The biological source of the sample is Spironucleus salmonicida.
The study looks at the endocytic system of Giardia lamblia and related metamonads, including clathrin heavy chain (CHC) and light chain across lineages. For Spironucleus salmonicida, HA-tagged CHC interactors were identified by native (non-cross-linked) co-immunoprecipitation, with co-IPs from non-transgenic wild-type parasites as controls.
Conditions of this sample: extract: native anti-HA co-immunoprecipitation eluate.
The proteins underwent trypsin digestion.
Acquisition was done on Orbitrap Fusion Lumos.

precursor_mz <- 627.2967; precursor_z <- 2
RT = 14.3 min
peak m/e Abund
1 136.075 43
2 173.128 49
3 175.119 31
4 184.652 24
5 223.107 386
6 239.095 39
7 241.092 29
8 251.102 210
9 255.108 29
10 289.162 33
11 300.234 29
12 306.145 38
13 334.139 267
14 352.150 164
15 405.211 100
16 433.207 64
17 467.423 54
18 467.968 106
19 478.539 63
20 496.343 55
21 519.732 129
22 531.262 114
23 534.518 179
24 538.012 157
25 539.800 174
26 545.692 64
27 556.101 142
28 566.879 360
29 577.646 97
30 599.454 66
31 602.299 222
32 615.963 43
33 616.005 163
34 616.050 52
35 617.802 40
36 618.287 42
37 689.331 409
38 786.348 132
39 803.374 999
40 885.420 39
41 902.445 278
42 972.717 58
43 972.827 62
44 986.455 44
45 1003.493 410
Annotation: 175.119: y1 +R | 289.162: y2 +N | 531.262: y4 +NQ | 602.299: y5 +A | 689.331: y6 +S | 803.374: y7 +N | 902.445: y8 +V | 1003.493: y9 +T | 251.102: b2 +SY | 352.150: b3 +T | 786.348: y7-NH3 | 885.420: y8-NH3 | 986.455: y9-NH3 | 334.139: b3-H2O | 433.207: b4-H2O | 223.107: a2 | 618.287: parent-H2O 2+ | 136.075: Y immonium
Proposed peptides:
  SYTVNSANQNR [0.99]
Calculated monoisotopic mass: 1252.5796 Da | Precursor mass error: -0.6 ppm | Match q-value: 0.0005 | Organism: Spironucleus salmonicida | Neutral mass: 1252.579 Da